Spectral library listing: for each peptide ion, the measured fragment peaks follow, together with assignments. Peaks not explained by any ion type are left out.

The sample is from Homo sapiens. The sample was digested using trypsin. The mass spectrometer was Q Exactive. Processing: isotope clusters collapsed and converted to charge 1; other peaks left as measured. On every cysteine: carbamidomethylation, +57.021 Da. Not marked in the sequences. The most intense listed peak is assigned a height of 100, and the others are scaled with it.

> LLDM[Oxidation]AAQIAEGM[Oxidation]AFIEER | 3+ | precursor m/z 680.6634
120.082|91 = imm. F
175.120|86 = y1
199.182|65 = a2
227.177|50 = b2
261.161|30 = int FI
304.163|55 = y2
334.109|25 = int DM[Oxidation]A
342.203|27 = b3
433.207|42 = y3
546.293|67 = y4
560.277|25 = b5
631.317|37 = b6
693.364|100 = y5
759.373|78 = b7
764.397|94 = y6
847.437|30 = y7-CH4SO
872.463|29 = b8
904.460|97 = y8-CH4SO
968.459|23 = y8
1033.497|52 = y9-CH4SO
1097.499|24 = y9
1104.541|49 = y10-CH4SO
ID confidence: high, 99%